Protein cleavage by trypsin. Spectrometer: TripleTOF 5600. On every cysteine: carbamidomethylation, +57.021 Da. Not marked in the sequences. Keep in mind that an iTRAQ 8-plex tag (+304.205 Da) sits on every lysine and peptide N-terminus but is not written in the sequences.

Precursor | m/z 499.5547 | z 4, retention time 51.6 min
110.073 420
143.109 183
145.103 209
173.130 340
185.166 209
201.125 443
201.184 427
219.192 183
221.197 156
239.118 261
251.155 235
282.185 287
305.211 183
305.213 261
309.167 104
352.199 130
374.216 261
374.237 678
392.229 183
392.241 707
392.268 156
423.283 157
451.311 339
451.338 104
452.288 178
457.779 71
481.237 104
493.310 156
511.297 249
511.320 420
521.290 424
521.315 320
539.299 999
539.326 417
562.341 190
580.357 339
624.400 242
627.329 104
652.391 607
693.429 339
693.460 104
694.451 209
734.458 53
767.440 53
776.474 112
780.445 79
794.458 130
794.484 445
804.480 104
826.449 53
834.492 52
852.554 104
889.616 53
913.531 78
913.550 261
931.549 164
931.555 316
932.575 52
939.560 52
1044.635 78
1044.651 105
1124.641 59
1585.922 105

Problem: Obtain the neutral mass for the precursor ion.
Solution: 1994.190 Da, where the mass equals 4 times (m/z − 1.00728).

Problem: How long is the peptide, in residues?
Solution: 12 residues in total.

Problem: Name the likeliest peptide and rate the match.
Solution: SFLVTVIHTLEK
Certainty: 0.99
Lower-ranked matches: none

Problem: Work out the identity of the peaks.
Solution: 110.07: H immonium; 305.21: cleaved tag; 392.24: b1; 451.31: y1; 481.24: int HTLE; 511.32: a2; 562.34: y2-H2O; 580.36: y2; 624.40: a3; 652.39: b3; 776.47: y4-H2O; 794.48: y4; 834.49: b5-H2O; 913.53: y5-H2O; 931.55: y5; 1044.64: y6

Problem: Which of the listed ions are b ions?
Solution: b1 and b3.

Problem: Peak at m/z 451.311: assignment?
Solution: m/z 451.311: y1, the last residue (K), charge 1+.